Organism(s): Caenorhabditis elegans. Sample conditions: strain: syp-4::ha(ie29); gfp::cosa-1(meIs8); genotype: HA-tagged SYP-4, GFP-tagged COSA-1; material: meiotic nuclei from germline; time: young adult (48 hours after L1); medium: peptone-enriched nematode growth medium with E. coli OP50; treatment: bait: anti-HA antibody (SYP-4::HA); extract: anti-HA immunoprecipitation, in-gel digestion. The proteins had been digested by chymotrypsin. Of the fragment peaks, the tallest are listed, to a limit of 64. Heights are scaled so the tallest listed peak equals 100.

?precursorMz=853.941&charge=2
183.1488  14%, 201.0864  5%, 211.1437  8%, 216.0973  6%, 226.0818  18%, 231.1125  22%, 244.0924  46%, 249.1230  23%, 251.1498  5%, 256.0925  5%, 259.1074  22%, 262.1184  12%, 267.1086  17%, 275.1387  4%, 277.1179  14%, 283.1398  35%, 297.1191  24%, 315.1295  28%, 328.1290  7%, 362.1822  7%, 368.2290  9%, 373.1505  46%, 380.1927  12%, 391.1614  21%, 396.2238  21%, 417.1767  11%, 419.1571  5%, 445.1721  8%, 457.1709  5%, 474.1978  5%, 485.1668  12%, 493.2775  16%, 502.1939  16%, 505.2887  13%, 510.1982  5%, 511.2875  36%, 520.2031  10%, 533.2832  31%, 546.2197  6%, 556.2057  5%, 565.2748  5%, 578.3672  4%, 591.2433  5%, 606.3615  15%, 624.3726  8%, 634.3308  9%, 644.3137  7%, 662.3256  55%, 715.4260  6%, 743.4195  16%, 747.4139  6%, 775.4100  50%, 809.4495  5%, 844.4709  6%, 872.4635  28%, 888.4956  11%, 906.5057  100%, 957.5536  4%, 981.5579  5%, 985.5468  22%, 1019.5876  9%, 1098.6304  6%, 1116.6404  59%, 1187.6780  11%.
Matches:
1. EFNEAPLPGQIHELL (99%)
Modified residues: none; Formula: C78H119N19O24; Theoretical neutral mass: 1705.8675 Da; Intensity explained: 73%; Bonds covered: 9 of 14; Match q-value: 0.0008; Source protein: RNA helicase (ddx-17, Q9XUW5); Residues: 131-145; Organism: Caenorhabditis elegans
Peak identities: y(4) at 511.2875 | y(5) at 624.3726 | y(7) at 809.4495 | y(8) at 906.5057 | y(9) at 1019.5876 | y(10) at 1116.6404 | y(11) at 1187.6780 | b(2) at 277.1179 | b(3) at 391.1614 | b(4) at 520.2031 | b(5) at 591.2433 | y(4)-H2O at 493.2775 | y(5)-H2O at 606.3615 | y(7)-H2O++ at 396.2238 | y(8)-H2O at 888.4956 | y(10)-H2O at 1098.6304 | b(2)-H2O at 259.1074 | b(3)-H2O at 373.1505 | b(4)-H2O at 502.1939 | a(2) at 249.1230 | int(PL-CO) at 183.1488 | int(EA) at 201.0864 | int(PL) at 211.1437 | int(NE-CO) at 216.0973 | int(NE-H2O) at 226.0818 | int(NE) at 244.0924 | int(IH) at 251.1498 | int(FN) at 262.1184 | int(HE) at 267.1086 | int(PGQ) at 283.1398 | int(NEA-H2O) at 297.1191 | int(NEA) at 315.1295 | int(IHE-H2O) at 362.1822 | int(IHE) at 380.1927 | int(PGQIH) at 533.2832 | int(PGQIHE) at 662.3256